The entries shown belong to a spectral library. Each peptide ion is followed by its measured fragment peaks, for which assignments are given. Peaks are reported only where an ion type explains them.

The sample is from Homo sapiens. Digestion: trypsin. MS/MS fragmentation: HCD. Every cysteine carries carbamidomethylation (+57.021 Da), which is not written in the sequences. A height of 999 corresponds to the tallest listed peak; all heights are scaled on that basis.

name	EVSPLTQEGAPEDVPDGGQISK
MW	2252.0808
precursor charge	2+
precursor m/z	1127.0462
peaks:
{234.144, 128} = y2
{569.290, 49} = int(PLTQE)
{589.325, 117} = y6
{609.320, 36} = b6-H2O
{627.335, 87} = b6
{755.396, 100} = b7
{784.384, 42} = y8-NH3
{801.409, 930} = y8
{866.427, 43} = b8-H2O
{884.439, 177} = b8
{900.479, 123} = y9
{941.446, 38} = b9
{969.479, 492} = y19++
{969.974, 772} = y19++ isotope
{994.482, 179} = b10-H2O
{1012.491, 516} = b10
{1013.495, 575} = b10 isotope
{1118.038, 89} = precursor-H2O++
{1224.565, 52} = y12-NH3
{1241.598, 999} = y12
{1312.638, 49} = y13
{1313.633, 54} = y13 isotope
{1369.661, 297} = y14
{1452.684, 179} = b14
{1453.692, 211} = b14 isotope
{1498.710, 143} = y15
{1727.810, 90} = y17
$$$$
Estimated confidence: confident

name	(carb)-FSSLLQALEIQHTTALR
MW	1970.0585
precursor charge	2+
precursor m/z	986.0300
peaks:
{120.081, 848} = Imm-F
{173.128, 295} = int(SL-CO)
{175.119, 580} = y1
{191.082, 257} = b1
{201.123, 296} = int(SL)
{242.151, 198} = int(LQ)
{288.204, 193} = y2
{347.134, 880} = b3-H2O
{365.145, 298} = b3
{460.219, 999} = b4-H2O
{478.229, 586} = b4
{561.339, 230} = y5
{591.315, 413} = b5
{682.369, 170} = y12-NH3++
{698.395, 425} = y6
{790.408, 428} = b7
{826.453, 546} = y7
{939.538, 464} = y8
{1068.584, 616} = y9
{1181.667, 859} = y10
{1252.703, 835} = y11
{1363.736, 343} = y12-NH3
{1380.762, 690} = y12
{1493.858, 420} = y13
$$$$
Estimated confidence: confident

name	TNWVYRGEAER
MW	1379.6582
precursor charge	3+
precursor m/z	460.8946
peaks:
{136.077, 142} = Imm-Y
{159.093, 143} = Imm-W
{175.120, 220} = y1
{198.089, 34} = b2-H2O
{216.099, 207} = b2
{375.200, 45} = y3
{385.153, 39} = b3-NH3
{440.719, 525} = y7++
{455.219, 51} = precursor-NH3+++
{455.556, 53} = precursor-NH3+++ isotope
{490.253, 563} = y8++
{503.743, 32} = b8++
{561.267, 53} = y5
{583.294, 999} = y9++
{631.802, 242} = y10-NH3++
{640.313, 224} = y10++
{863.400, 39} = y7-NH3
$$$$
Estimated confidence: confident